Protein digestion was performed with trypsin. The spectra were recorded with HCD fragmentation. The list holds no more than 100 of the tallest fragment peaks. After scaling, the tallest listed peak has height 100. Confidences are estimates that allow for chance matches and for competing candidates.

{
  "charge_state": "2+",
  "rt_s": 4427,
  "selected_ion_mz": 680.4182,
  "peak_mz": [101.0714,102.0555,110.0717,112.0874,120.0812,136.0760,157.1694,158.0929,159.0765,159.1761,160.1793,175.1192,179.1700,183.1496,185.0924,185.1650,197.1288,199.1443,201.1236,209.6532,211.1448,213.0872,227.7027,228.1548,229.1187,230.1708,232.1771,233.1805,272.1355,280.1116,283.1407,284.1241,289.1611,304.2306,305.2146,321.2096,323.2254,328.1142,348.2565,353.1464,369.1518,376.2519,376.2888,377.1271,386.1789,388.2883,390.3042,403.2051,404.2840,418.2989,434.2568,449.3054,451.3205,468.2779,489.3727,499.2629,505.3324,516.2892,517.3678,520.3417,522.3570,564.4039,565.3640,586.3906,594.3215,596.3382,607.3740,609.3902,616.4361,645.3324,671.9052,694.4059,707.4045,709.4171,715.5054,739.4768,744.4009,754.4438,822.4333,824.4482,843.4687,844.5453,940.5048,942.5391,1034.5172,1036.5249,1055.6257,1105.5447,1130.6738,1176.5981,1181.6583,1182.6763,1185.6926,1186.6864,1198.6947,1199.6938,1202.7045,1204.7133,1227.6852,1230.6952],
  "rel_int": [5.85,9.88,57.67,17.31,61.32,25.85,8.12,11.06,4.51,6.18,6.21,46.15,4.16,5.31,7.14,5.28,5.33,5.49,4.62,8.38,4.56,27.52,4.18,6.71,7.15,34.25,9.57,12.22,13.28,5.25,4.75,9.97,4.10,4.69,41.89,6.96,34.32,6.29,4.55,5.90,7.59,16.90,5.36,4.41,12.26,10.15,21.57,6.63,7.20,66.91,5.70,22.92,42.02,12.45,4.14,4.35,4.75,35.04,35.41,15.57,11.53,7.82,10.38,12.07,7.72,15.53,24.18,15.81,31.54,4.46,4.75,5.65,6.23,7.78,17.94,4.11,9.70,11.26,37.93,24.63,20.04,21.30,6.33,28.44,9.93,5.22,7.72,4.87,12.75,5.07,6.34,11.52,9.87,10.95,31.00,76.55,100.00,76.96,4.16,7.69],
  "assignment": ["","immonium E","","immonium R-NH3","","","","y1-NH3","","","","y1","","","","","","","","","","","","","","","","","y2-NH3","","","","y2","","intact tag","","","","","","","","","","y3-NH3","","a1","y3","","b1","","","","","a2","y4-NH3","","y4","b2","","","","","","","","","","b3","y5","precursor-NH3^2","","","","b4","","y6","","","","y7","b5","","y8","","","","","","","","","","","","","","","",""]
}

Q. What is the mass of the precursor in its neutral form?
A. With 1.00728 as the proton mass, (m/z − 1.00728) × 2 = 1358.822 Da.

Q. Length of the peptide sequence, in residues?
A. Peptide length = 9 residues.

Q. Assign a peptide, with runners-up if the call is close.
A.
- (+304.21)-LVVVELNNR | 99%